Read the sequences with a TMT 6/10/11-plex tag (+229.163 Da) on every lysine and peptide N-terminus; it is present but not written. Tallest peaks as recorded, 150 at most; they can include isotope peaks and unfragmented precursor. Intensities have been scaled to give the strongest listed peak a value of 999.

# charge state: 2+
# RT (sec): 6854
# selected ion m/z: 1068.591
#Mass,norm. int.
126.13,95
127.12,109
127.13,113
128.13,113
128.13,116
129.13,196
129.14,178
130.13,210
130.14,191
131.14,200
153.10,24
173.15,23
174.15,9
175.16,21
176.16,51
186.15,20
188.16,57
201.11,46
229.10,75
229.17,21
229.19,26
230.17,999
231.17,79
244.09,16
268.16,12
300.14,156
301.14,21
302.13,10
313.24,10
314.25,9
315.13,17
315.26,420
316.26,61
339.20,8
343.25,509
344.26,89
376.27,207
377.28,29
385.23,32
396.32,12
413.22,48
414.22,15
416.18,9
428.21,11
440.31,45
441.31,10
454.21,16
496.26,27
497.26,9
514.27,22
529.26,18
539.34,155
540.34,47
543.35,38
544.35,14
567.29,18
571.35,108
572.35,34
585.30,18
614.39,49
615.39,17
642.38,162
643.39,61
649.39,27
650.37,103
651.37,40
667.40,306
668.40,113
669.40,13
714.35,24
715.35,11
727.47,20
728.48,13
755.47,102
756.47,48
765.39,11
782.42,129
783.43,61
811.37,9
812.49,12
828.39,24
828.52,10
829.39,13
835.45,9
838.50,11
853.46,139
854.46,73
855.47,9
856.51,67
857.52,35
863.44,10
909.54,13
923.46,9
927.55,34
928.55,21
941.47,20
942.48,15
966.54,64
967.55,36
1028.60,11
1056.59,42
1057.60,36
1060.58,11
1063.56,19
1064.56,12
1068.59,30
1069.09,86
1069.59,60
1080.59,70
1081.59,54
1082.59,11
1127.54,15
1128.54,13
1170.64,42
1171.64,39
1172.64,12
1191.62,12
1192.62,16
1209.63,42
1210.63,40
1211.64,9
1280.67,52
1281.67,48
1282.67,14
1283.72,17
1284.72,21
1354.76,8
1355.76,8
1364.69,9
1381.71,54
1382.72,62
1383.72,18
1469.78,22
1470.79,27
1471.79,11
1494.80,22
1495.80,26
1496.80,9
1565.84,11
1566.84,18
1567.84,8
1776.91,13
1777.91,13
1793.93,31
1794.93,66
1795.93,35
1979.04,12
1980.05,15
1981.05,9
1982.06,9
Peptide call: LPMALTAENLADQYK, high, 99%
PTMs: only the fixed ones | Calculated monoisotopic mass: 2135.1702 Da | Intensity explained: 89% | Bonds covered: 14 of 14 | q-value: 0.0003 | Source protein: HL08109p (Acaa, Q9VL70) | Position in protein: 161-175 | Neutral mass: 2135.167 Da | Order taken from the database: none
Assigned peaks:
- 230.17: tag ion
- 343.25: b1
- 315.26: a1
- 667.40: y3
- 130.13: tag reporter
- 376.27: y1
- 131.14: tag reporter
- 129.13: tag reporter
- 130.14: tag reporter
- 129.14: tag reporter
- 642.38: b4
- 300.14: internal PMA
- 539.34: y2
- 853.46: y5
- 782.42: y4
- 128.13: tag reporter
- 127.13: tag reporter
- 128.13: tag reporter
- 668.40: y3 13C
- 127.12: tag reporter
- 571.35: b3
- 650.37: y3-NH3
- 755.47: b5
- 126.13: tag reporter
- 344.26: b1 13C
- 231.17: tag ion 13C
- 229.10: internal PM
- 854.46: y5 13C
- 1080.59: y7
- 856.51: b6
- 966.54: y6
- 1382.72: y10 13C
- 316.26: a1 13C
- 643.39: b4 13C
- 783.43: y4 13C
- 1081.59: y7 13C
- 1381.71: y10
- 1280.67: y9
- 614.39: a4
- 756.47: b5 13C
- 1281.67: y9 13C
- 413.22: internal PMAL
- 540.34: y2 13C
- 201.11: internal PM-CO
- 440.31: b2
- 1209.63: y8
- 1170.64: b9
- 1056.59: b8
- 651.37: y3-NH3 13C
- 1210.63: y8 13C
- 1171.64: b9 13C
- 543.35: a3
- 967.55: y6 13C
- 1057.60: b8 13C
- 857.52: b6 13C
- 572.35: b3 13C
- 927.55: b7
- 1793.93: y14
- 1068.59: prec++
- 377.28: y1 13C
- 649.39: y3-H2O
- 1470.79: b12 13C
- 1495.80: y11 13C
- 1469.78: b12
- 514.27: internal PMALT
- 1494.80: y11
- 301.14: internal PMA 13C
- 928.55: b7 13C
- 1284.72: b10 13C
- 727.47: a5
- 1063.56: y7-NH3
- 1566.84: y12 13C
- 1383.72: y10 13C2
- 585.30: internal PMALTA
- 615.39: a4 13C
- 315.13: internal AEN
- 1283.72: b10
- 1192.62: y8-H2O 13C
- 244.09: internal EN
- 414.22: internal PMAL 13C
- 544.35: a3 13C
- 1282.67: y9 13C2
- 728.48: a5 13C
- 1777.91: y14-NH3 13C
- 669.40: y3 13C2
- 909.54: b7-H2O
- 1776.91: y14-NH3
- 1191.62: y8-H2O
- 1172.64: b9 13C2
- 1064.56: y7-NH3 13C
- 838.50: b6-H2O
- 1565.84: y12
- 1082.59: y7 13C2
- 1028.60: a8
- 428.21: internal AENL
- 1471.79: b12 13C2
- 765.39: y4-NH3
- 828.52: a6
- 441.31: b2 13C
- 302.13: internal TAE
- 1496.80: y11 13C2
- 855.47: y5 13C2
- 416.18: internal TAEN
- 1364.69: y10-NH3
- 835.45: y5-H2O
- 1211.64: y8 13C2
- 1567.84: y12 13C2
- 1355.76: b11 13C
- 1354.76: b11

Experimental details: The sample derives from Drosophila melanogaster. Conditions of this sample: run type: fraction series; strain: w1118; material: thorax (skeletal muscle), male; mixed conditions: age 1 week and 8 weeks; fraction: 4. The protein sample was treated with trypsin for digestion. Peptides were fragmented with HCD and the spectra were recorded on Orbitrap Fusion.